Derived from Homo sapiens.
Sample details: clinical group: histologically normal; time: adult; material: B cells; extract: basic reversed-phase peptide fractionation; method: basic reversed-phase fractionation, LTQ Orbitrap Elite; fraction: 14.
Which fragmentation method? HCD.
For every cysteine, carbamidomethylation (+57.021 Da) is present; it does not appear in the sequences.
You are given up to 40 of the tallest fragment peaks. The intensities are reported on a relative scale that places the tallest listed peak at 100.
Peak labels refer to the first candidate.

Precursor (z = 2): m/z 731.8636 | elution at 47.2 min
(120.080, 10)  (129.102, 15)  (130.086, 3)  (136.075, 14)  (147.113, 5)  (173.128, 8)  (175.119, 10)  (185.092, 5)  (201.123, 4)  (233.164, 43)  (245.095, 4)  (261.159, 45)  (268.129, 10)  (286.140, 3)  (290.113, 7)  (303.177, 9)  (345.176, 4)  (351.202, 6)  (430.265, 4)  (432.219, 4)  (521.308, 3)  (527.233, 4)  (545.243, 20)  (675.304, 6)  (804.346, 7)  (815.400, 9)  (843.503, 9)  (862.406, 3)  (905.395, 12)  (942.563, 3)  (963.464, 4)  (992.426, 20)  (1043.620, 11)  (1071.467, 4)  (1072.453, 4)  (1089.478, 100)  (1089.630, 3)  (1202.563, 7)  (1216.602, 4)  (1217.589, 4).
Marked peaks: 175.119 -> y1 +R, 303.177 -> y2 +Q, 432.219 -> y3 +E, 675.304 -> y5 +NE, 804.346 -> y6 +E, 905.395 -> y7 +T, 992.426 -> y8 +S, 1089.478 -> y9 +P, 545.243 -> y9(2+), 1202.563 -> y10 +I, 261.159 -> b2 +LF, 1071.467 -> y9-H2O, 1072.453 -> y9-NH3, 233.164 -> a2, 185.092 -> internal-PS, 268.129 -> internal-PST-H2O, 286.140 -> internal-PST, 120.080 -> Imm-F
What it could be:
1) LFIPSTENEEQR (99%)
Mods: none | Explained intensity: 71% | Backbone bonds with an ion: 9 of 11 | Protein match: Dipeptidyl peptidase 9 (DPP9, Q86TI2) | Position in protein: 385-396 | Species: Homo sapiens | Neutral mass: 1461.713 Da